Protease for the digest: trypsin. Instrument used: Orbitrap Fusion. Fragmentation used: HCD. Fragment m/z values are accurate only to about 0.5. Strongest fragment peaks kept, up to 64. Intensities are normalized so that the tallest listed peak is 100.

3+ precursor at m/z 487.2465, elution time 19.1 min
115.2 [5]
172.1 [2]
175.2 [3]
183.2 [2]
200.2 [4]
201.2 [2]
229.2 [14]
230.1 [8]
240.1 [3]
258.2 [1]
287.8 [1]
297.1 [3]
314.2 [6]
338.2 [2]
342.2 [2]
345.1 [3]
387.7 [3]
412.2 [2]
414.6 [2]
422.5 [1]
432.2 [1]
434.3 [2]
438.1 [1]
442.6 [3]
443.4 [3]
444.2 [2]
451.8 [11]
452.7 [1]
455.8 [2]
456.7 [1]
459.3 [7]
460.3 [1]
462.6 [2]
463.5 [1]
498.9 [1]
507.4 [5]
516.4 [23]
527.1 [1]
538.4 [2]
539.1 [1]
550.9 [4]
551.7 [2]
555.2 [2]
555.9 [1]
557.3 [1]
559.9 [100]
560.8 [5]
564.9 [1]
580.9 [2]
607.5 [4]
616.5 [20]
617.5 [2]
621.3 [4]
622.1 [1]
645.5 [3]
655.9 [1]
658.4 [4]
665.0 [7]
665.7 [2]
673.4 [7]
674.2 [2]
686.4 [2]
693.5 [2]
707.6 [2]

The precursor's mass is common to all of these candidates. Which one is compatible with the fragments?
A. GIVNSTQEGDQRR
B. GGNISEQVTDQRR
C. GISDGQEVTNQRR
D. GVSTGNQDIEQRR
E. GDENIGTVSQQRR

B, that is, GGNISEQVTDQRR.

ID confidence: almost certain
Fragment assignments: 559.9 -> y9++, 516.4 -> y8++, 616.5 -> y10++, 229.2 -> b3+, 451.8 -> y7++, 459.3 -> y3+, 673.4 -> y11++, 115.2 -> b2+, 175.2 -> y1+, 387.7 -> y6++, 460.3 -> y3+ iso1